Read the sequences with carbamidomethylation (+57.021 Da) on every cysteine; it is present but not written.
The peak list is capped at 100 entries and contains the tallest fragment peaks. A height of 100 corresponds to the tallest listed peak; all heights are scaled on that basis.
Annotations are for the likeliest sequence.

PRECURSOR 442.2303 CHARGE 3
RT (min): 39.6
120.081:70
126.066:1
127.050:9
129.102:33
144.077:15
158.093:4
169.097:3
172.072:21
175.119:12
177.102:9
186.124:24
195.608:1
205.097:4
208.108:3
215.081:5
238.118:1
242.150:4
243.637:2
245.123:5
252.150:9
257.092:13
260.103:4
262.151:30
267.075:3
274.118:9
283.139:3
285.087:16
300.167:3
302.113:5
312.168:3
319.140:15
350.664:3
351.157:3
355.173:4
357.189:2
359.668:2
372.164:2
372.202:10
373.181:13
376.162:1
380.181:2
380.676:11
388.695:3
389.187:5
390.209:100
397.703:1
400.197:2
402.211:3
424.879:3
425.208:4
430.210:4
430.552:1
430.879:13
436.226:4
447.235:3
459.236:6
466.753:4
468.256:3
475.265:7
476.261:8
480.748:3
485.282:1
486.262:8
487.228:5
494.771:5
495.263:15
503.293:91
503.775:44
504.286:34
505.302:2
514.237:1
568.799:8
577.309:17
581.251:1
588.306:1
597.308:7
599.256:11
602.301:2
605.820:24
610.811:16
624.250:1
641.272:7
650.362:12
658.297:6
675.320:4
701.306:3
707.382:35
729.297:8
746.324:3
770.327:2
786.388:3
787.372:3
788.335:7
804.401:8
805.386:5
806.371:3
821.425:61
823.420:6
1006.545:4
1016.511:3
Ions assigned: y1 at 175.119; y2 at 262.151; y3 at 390.209; y3++ at 195.608; y4 at 503.293; y4++ at 252.150; y5 at 650.362; y6 at 707.382; y7 at 821.425; y8++ at 475.265; y9 at 1006.545; y9++ at 503.775; y10++ at 577.309; y11++ at 605.820; b2 at 172.072; b3 at 319.140; b4 at 376.162; b7 at 675.320; y1-NH3 at 158.093; y2-NH3 at 245.123; y3-H2O at 372.202; y3-NH3 at 373.181; y4-H2O at 485.282; y4-NH3 at 486.262; y4-NH3++ at 243.637; y7-NH3 at 804.401; y7-H2O++ at 402.211; y8-NH3++ at 466.753; y9-H2O++ at 494.771; y9-NH3++ at 495.263; y10-NH3++ at 568.799; y11-NH3++ at 597.308; b3-NH3 at 302.113; b5-NH3 at 487.228; b7-NH3 at 658.297; b9-H2O++ at 459.236; a2 at 144.077; precursor-H2O+++ at 436.226; internal GF-CO at 177.102; internal GK at 186.124; internal GF at 205.097; internal LQ at 242.150; internal GKN at 300.167; internal GKNG at 357.189; internal FGKN at 447.235; Imm-F at 120.081
Proposed peptide: NGFGKNGFLQSR
Conf.: confident, 99%
Mods: none | Matched intensity: 71% | Bonds covered: 11 of 11 | From protein: Vasculin-like protein 1 (GPBP1L1, Q9HC44) | Organism: Homo sapiens

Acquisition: organism=Homo sapiens. For digestion, trypsin was used. Note that fragmentation was by HCD.